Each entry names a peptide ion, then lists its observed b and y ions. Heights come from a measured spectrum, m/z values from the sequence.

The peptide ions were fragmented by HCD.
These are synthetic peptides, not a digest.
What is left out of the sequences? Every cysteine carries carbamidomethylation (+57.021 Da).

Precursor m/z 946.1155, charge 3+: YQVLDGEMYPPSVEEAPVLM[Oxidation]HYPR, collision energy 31
175.12:2 y(1)
272.17:9 y(2)
292.13:87 b(2)
391.20:27 b(3)
435.24:5 y(3)
504.28:2 b(4)
514.77:5 y(8)(2+)
550.29:2 y(9)(2+)
572.29:5 y(4)
614.81:1 y(10)(2+)
619.31:3 b(5)
679.33:1 y(11)(2+)
719.33:2 y(5)
728.87:1 y(12)(2+)
772.38:1 y(13)(2+)
805.37:2 b(7)
820.91:8 y(14)(2+)
832.41:3 y(6)
869.44:100 y(15)(2+)
931.48:1 y(7)
936.41:3 b(8)
950.97:6 y(16)(2+)
1028.53:21 y(8)
1099.57:7 y(9)
1109.52:1 y(19)(2+)
1167.03:1 y(20)(2+)
1223.57:1 y(21)(2+)
1228.61:5 y(10)
1357.66:7 y(11)
1456.73:3 y(12)
1543.76:3 y(13)
1640.81:8 y(14)
1737.86:11 y(15)

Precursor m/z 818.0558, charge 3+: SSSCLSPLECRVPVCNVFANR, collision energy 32
175.07:13 b(2)
175.12:8 y(1)
262.10:2 b(3)
289.16:1 y(2)
360.20:3 y(3)
422.13:9 b(4)
440.71:1 y(7)(2+)
490.24:1 y(8)(2+)
507.27:4 y(4)
535.22:5 b(5)
538.77:3 y(9)(2+)
588.30:1 y(10)(2+)
606.34:2 y(5)
622.25:3 b(6)
639.28:1 b(11)(2+)
666.35:3 y(11)(2+)
720.38:3 y(6)
737.34:1 b(13)(2+)
746.37:18 y(12)(2+)
810.89:8 y(13)(2+)
867.43:6 y(14)(2+)
880.41:4 y(7)
915.96:100 y(15)(2+)
959.47:81 y(16)(2+)
979.48:1 y(8)
1016.02:25 y(17)(2+)
1076.53:10 y(9)
1096.03:8 y(18)(2+)
1139.55:6 y(19)(2+)
1175.60:2 y(10)
1183.06:1 y(20)(2+)
1277.56:1 b(11)
1376.63:1 b(12)

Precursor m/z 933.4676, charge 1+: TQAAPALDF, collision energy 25
166.09:1 y(1)
230.11:4 b(2)
281.11:1 y(2)
301.15:12 b(3)
372.19:14 b(4)
394.20:4 y(3)
465.23:1 y(4)
469.24:2 b(5)
540.28:7 b(6)
562.29:100 y(5)
633.32:15 y(6)
653.36:13 b(7)
704.36:3 y(7)
768.39:6 b(8)

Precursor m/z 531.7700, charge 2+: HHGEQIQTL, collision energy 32
132.10:22 y(1)
231.10:1 b(4)(2+)
233.15:55 y(2)
275.13:45 b(2)
295.13:38 b(5)(2+)
332.15:3 b(3)
351.67:14 b(6)(2+)
361.21:4 y(3)
415.70:18 b(7)(2+)
461.19:15 b(4)
466.22:8 b(8)(2+)
589.25:100 b(5)
702.33:85 b(6)
830.39:47 b(7)
931.44:4 b(8)

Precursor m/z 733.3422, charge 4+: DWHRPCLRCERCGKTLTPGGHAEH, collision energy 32
156.08:100 y(1)
285.12:10 y(2)
352.66:8 y(7)(2+)
356.16:13 y(3)
439.17:3 b(3)
493.22:4 y(4)
704.31:14 y(7)
743.02:6 b(17)(3+)
813.38:17 b(20)(3+)
859.07:28 b(21)(3+)
877.09:5 y(22)(3+)
882.75:23 b(22)(3+)
925.76:56 b(23)(3+)

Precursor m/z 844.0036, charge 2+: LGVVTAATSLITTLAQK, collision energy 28
147.11:8 y(1)
171.11:10 b(2)
270.18:81 b(3)
275.17:11 y(2)
346.21:23 y(3)
369.25:26 b(4)
459.29:15 y(4)
470.30:18 b(5)
541.33:28 b(6)
560.34:22 y(5)
612.37:20 b(7)
661.39:43 y(6)
709.42:6 y(14)(2+)
713.42:10 b(8)
774.47:41 y(7)
800.45:7 b(9)
887.56:30 y(8)
974.59:63 y(9)
1026.62:6 b(11)
1075.64:87 y(10)
1146.67:94 y(11)
1217.71:62 y(12)
1318.76:100 y(13)
1417.83:16 y(14)

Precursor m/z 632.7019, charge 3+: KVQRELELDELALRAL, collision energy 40
132.10:4 y(1)
203.14:4 y(2)
228.17:6 b(2)
321.19:6 b(5)(2+)
356.23:2 b(3)
359.24:20 y(3)
377.73:6 b(6)(2+)
442.25:17 b(7)(2+)
472.32:38 y(4)
498.80:6 b(8)(2+)
512.33:4 b(4)
543.36:100 y(5)
556.31:18 b(9)(2+)
620.83:6 b(10)(2+)
641.37:8 b(5)
656.45:52 y(6)
754.46:8 b(6)
770.94:5 y(13)(2+)
785.49:48 y(7)
834.97:17 y(14)(2+)
883.50:32 b(7)
884.50:43 y(15)(2+)
900.51:42 y(8)
996.58:5 b(8)
1013.60:14 y(9)
1111.61:12 b(9)
1142.64:6 y(10)
1240.65:4 b(10)
1255.73:2 y(11)
1384.77:2 y(12)

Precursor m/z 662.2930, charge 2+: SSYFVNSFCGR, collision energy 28
175.07:5 b(2)
175.12:2 y(1)
232.14:7 y(2)
338.13:30 b(3)
370.66:1 y(6)(2+)
392.17:10 y(3)
420.20:1 y(7)(2+)
485.20:18 b(4)
493.73:3 y(8)(2+)
539.24:18 y(4)
575.26:5 y(9)(2+)
584.27:5 b(5)
618.78:1 y(10)(2+)
626.27:29 y(5)
698.31:1 b(6)
740.31:100 y(6)
785.35:1 b(7)
839.38:67 y(7)
986.45:42 y(8)
1149.51:7 y(9)
1236.55:1 y(10)

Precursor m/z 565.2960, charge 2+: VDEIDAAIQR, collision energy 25
175.12:7 y(1)
215.10:46 b(2)
279.67:1 y(5)(2+)
303.18:14 y(2)
337.19:1 y(6)(2+)
344.15:60 b(3)
393.73:2 y(7)(2+)
416.26:17 y(3)
457.23:12 b(4)
458.25:6 y(8)(2+)
487.30:25 y(4)
515.76:2 y(9)(2+)
558.34:30 y(5)
572.26:6 b(5)
643.29:3 b(6)
673.36:100 y(6)
714.33:4 b(7)
786.45:34 y(7)
827.41:2 b(8)
915.49:27 y(8)
955.47:1 b(9)
1030.52:18 y(9)

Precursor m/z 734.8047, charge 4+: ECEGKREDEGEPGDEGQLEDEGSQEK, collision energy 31
147.11:17 y(1)
276.16:9 y(2)
290.08:6 b(2)
404.21:7 y(3)
461.19:5 y(8)(2+)
491.25:12 y(4)
517.74:9 y(9)(2+)
548.27:59 y(5)
660.26:54 b(11)(2+)
677.31:30 y(6)
708.79:7 b(12)(2+)
737.30:33 b(13)(2+)
792.34:99 y(7)
794.81:50 b(14)(2+)
859.33:64 b(15)(2+)
887.84:36 b(16)(2+)
921.38:100 y(8)
951.87:80 b(17)(2+)
1008.42:13 b(18)(2+)
1034.46:52 y(9)
1219.54:9 y(11)
1319.52:29 b(11)

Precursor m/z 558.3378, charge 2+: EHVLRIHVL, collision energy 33
132.10:36 y(1)
231.17:25 y(2)
267.11:72 b(2)
366.18:22 b(3)
368.23:13 y(3)
443.26:49 b(7)(2+)
492.79:21 b(8)(2+)
493.82:26 y(8)(2+)
635.36:10 b(5)
637.41:15 y(5)
748.45:15 b(6)
750.50:64 y(6)
849.57:100 y(7)
885.51:37 b(7)